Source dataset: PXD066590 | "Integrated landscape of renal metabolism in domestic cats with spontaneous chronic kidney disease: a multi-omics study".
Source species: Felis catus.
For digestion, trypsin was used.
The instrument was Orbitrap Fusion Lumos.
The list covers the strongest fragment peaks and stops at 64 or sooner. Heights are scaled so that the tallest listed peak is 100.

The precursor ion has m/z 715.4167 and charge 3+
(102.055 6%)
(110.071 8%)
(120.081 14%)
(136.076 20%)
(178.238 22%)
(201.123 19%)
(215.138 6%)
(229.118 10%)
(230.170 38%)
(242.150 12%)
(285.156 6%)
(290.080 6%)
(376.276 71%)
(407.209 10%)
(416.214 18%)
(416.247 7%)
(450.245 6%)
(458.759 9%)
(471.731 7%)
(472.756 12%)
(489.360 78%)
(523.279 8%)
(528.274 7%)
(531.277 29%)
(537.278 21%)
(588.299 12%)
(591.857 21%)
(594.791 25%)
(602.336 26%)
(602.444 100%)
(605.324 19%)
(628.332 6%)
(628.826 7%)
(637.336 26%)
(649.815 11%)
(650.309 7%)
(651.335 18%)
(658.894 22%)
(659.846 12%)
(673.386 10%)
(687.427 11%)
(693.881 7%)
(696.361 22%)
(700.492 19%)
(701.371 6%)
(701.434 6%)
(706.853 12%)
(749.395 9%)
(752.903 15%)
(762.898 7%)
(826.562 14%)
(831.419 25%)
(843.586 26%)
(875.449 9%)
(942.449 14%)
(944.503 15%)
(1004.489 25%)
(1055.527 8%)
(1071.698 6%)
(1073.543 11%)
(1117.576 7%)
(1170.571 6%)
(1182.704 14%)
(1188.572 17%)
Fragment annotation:
102.055: immonium E
201.123: DL-CO internal
229.118: DL internal
230.170: tag ion
242.150: LQ internal
376.276: y1
407.209: b5-H2O++
416.214: b5++
472.756: b6++
489.360: y2
528.274: b7-H2O++
537.278: b7++
594.791: b8++
602.444: y3
651.335: b9++
706.853: b10-NH3++
762.898: b11-H2O++
826.562: y5-NH3
831.419: b5
843.586: y5
944.503: b6
1055.527: b7-H2O
1071.698: y7
1073.543: b7
1170.571: b8-H2O
1188.572: b8
Putative peptide: WDGK(tmt)DLEDLQILIK(tmt) (very high, 99%)
Mods: a TMT 6/10/11-plex tag on K4 and a TMT 6/10/11-plex tag on K14
Monoisotopic mass: 2143.2295 Da
Mass error: -0.5 ppm
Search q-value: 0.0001
Stretches of unproven order: W1-D5, Q10-I11